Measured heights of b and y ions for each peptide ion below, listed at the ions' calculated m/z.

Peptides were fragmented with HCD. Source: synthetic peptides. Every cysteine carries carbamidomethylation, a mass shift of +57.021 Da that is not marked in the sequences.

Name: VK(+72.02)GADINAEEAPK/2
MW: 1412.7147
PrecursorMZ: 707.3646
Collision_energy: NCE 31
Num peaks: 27
147.113 9 y1
244.166 29 y2
300.192 54 b2
315.203 15 y3
357.213 22 b3
385.706 1 b7^2+
421.224 2 b8^2+
428.250 6 b4
444.245 22 y4
485.746 1 b9^2+
543.277 8 b5
557.772 1 y11^2+
573.288 7 y5
644.325 10 y6
656.361 1 b6
657.830 24 y12^2+
758.368 19 y7
770.404 1 b7
841.441 1 b8
871.452 21 y8
970.484 1 b9
986.479 18 y9
1057.516 13 y10
1099.527 1 b10
1114.537 100 y11
1170.564 1 b11
1314.654 4 y12

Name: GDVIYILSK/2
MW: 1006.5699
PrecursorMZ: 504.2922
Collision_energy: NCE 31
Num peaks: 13
147.113 18 y1
173.056 21 b2
234.145 46 y2
272.124 56 b3
312.192 4 y5^2+
347.229 49 y3
368.734 5 y6^2+
385.208 8 b4
460.313 21 y4
548.271 2 b5
623.376 100 y5
736.460 68 y6
835.529 11 y7

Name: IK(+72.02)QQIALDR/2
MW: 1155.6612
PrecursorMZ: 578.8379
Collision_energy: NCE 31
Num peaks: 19
175.119 41 y1
290.146 12 y2
294.179 1 y5^2+
314.207 48 b2
342.208 1 b5^2+
403.230 12 y3
422.238 1 y7^2+
442.266 14 b3
474.267 37 y4
522.296 20 y8^2+
570.325 10 b4
587.351 22 y5
683.409 1 b5
715.410 42 y6
754.446 1 b6
843.468 100 y7
867.530 1 b7
982.557 1 b8
1043.584 16 y8

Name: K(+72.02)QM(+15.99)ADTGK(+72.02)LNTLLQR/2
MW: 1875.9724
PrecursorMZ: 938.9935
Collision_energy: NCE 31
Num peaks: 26
175.119 49 y1
303.178 34 y2
329.182 100 b2
416.262 63 y3
476.217 41 b3
529.346 20 y4
547.254 10 b4
624.300 2 b10^2+
630.393 23 y5
662.281 8 b5
674.824 3 b11^2+
744.436 41 y6
763.329 8 b6
774.906 2 y13^2+
838.935 3 y14^2+
857.520 56 y7
1020.467 1 b8
1057.636 13 y8
1114.658 43 y9
1133.551 3 b9
1215.706 32 y10
1247.594 1 b10
1330.733 26 y11
1401.770 31 y12
1548.805 15 y13
1676.864 3 y14

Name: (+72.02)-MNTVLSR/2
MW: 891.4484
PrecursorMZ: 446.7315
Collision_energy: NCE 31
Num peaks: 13
175.119 44 y1
204.069 39 b1
262.151 22 y2
288.179 1 y5^2+
318.112 11 b2
345.201 1 y6^2+
375.235 100 y3
419.159 10 b3
474.303 37 y4
518.228 7 b4
575.351 34 y5
689.394 47 y6
718.344 1 b6

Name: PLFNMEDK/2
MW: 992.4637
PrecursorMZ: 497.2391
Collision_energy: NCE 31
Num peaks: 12
147.113 95 y1
211.144 51 b2
262.140 74 y2
358.213 7 b3
391.182 28 y3
472.255 15 b4
522.223 19 y4
603.296 5 b5
636.266 19 y5
783.334 100 y6
847.365 1 b7
896.418 49 y7